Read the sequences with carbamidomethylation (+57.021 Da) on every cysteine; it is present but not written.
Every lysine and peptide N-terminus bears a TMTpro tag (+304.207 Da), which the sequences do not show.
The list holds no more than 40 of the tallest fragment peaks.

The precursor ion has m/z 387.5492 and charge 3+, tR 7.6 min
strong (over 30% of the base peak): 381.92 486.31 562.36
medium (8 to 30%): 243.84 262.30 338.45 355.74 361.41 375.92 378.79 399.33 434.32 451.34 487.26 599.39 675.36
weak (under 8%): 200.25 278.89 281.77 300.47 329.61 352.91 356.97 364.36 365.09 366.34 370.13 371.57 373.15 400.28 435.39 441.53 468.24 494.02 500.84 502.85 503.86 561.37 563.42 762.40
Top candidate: EQLSHSR
Estimated probability: 95%
PTMs: only the fixed ones; Elemental formula: C42[13C]7H82N14[15N]2O16; Cleavages seen: 6 of 6; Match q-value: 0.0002; Source protein: Mitochondrial potassium channel (CCDC51, Q96ER9); Residues: 305-311; Species: Homo sapiens; Order taken from the database: none
Labelled peaks: 262.30 y2 +SR | 399.33 y3 +H | 486.31 y4 +S | 243.84 y4(2+) | 599.39 y5 +L | 300.47 y5(2+) | 364.36 y6(2+) +Q | 434.32 b1 +E | 562.36 b2 +Q | 675.36 b3 +L | 338.45 b3(2+) | 762.40 b4 +S | 494.02 b6(2+) +HS | 468.24 y4-18 | 400.28 y3+i | 435.39 b1+i | 487.26 y4+i | 563.42 b2+i

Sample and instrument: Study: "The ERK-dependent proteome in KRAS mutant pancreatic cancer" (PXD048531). The sample was taken from Homo sapiens. Urea lysis, reduction/alkylation, LysC/trypsin digestion, TMTpro 16-plex labelling, high-pH RP fractionation (24 proteome fractions; Fe-NTA then TiO2 phosphoenrichment), nanoLC C18 120 min on Orbitrap Fusion Lumos, SPS-MS3 for proteome, HCD MS2 for phosphoproteome. Recorded for this sample: material: cultured cells; health: pancreatic ductal adenocarcinoma (KRAS mutant); extract: total peptides (global proteome); multiplexed conditions: SCH772984 1 uM vs vehicle (DMSO), 1 h and 24 h; fraction: 8. Peptides were generated by digestion with trypsin. The fragmentation method was CID, and the measurements were made on Orbitrap Fusion Lumos. The fragment scans are low resolution (about ±0.5 m/z).